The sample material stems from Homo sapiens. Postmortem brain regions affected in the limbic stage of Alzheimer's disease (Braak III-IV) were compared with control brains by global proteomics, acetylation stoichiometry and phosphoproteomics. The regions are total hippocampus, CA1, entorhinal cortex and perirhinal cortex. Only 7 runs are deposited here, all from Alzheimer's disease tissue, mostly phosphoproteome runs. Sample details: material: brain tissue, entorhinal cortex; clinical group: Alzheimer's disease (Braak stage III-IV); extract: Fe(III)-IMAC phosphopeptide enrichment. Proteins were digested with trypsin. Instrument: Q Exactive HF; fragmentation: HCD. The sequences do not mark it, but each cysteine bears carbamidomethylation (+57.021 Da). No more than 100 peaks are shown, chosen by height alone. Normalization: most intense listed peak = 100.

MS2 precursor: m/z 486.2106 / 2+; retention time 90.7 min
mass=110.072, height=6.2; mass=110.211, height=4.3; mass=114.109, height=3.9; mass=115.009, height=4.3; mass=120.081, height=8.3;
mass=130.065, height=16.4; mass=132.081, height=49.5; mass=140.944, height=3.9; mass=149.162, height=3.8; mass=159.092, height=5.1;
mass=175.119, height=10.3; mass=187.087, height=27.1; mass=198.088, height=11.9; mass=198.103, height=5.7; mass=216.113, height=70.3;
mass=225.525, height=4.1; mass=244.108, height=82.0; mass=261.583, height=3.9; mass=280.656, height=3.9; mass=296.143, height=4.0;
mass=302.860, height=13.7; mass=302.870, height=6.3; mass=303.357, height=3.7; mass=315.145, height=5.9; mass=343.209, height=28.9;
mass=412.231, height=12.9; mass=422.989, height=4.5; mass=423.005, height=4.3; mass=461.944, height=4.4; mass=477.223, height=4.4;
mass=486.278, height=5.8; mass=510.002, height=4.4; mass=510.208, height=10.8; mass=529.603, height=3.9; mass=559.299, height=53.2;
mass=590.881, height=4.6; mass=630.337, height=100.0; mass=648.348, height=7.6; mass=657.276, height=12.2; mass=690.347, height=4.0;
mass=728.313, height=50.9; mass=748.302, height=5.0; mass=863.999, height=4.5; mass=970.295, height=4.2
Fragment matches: 175.12 = y(1); 343.21 = y(3); 510.21 = y(4); 657.28 = y(5); 728.31 = y(6); 244.11 = b(2); 315.15 = b(3); 412.23 = y(4)-H3PO4; 559.30 = y(5)-H3PO4; 630.34 = y(6)-H3PO4; 216.11 = a(2); 120.08 = immonium F; 159.09 = immonium W
Best candidate: GWAFS(+79.97)PAR (prob. 0.99)
Modified residues: phosphorylation on S5
Calculated mass: 970.4062 Da
Precursor error: +0.4 ppm
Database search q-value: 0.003
Source protein: Immunoglobulin-like domain-containing receptor 2 (ILDR2, Q71H61)
Position in protein: 494-501
Precursor neutral mass: 970.407 Da
Order not fixed by the main ion series: G1-W2, P6-A7